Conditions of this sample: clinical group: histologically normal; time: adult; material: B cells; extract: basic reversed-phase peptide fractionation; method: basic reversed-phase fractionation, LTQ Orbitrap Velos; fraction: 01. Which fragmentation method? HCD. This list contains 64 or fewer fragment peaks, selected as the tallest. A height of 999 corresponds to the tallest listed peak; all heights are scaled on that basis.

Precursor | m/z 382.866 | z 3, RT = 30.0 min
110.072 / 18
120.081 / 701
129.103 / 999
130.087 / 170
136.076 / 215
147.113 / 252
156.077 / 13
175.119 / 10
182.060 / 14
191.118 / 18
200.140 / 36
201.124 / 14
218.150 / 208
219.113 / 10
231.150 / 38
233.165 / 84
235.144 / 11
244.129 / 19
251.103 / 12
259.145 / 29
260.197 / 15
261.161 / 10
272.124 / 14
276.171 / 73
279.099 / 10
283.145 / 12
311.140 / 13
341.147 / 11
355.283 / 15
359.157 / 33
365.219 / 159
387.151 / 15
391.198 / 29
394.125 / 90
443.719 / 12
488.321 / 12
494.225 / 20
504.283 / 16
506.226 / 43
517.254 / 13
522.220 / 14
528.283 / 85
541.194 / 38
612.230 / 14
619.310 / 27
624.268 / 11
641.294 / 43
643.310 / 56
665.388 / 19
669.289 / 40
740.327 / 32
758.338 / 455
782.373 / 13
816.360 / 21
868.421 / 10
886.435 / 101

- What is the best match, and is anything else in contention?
  LFKDDYFAK
ID confidence: 0.99
Competing matches: -

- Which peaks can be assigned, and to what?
  129.103 [y1-H2O]; 120.081 [imm F]; 758.338 [y6]; 147.113 [y1]; 136.076 [imm Y]; 218.150 [y2]; 130.087 [y1-NH3]; 365.219 [y3]; 886.435 [y7]; 394.125 [DDY internal]; 528.283 [y4]; 233.165 [a2]; 276.171 [FK internal]; 643.310 [y5]; 506.226 [FKDD internal]; 541.194 [DDYF internal]; 200.140 [y2-H2O]; 359.157 [KDD internal]; 740.327 [y6-H2O]; 391.198 [FKD internal]; 619.310 [b5]; 244.129 [b4-NH3(2+)]; 191.118 [FA-CO internal]; 504.283 [b4]; 522.220 [KDDY internal]; 201.124 [y2-NH3]; 782.373 [b6]; 517.254 [y8(2+)]; 311.140 [YF internal]; 283.145 [YF-CO internal]; 251.103 [DY-CO internal]; 443.719 [y7(2+)]; 279.099 [DY internal]; 219.113 [FA internal]; 868.421 [y7-H2O]; 261.161 [b2]